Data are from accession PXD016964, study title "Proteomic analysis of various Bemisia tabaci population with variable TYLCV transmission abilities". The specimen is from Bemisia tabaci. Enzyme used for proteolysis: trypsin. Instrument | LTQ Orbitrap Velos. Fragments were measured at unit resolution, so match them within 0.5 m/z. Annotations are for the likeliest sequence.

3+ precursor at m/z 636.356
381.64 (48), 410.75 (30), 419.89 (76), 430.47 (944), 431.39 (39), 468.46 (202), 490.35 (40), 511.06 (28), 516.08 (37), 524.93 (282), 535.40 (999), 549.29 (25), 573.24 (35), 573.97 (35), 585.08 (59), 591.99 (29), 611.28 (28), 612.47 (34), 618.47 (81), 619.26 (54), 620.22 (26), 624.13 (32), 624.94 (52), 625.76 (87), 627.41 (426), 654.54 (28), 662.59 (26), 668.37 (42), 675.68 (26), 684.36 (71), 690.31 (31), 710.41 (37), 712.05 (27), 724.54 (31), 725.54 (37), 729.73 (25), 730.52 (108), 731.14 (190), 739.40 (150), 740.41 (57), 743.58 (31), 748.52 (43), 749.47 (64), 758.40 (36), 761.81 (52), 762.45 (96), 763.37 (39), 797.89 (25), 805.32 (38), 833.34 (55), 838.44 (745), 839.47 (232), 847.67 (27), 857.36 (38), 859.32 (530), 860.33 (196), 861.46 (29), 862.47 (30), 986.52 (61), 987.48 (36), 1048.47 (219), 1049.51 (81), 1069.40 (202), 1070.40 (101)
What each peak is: 762.45 (y6); 859.32 (y7 +P); 430.47 (y7^2+); 1069.40 (y9 +PL); 535.40 (y9^2+); 833.34 (y15^2+); 668.37 (b6); 739.40 (b7 +A); 838.44 (b8 +V); 468.46 (b9^2+ +P); 1048.47 (b10 +L); 524.93 (b10^2+); 740.41 (b7 isotope); 763.37 (y6 isotope); 839.47 (b8 isotope); 860.33 (y7 isotope); 1049.51 (b10 isotope); 1070.40 (y9 isotope)
Top candidate: KLSEPLAVPLPPEVIC(+45.99)R (99%)
Modified residues: methylthio (MMTS) blocking on C16; Formula: C86H147N21O23S2; Share of listed intensity explained: 68%; Protein match: Mesencephalic astrocyte-derived neurotrophic factor homolog (BEMITA_LOCUS3657, A0A9P0A6D9); Residues: 90-106; Order not shown by the fragments: K1-L2, S3-L6, P12-R17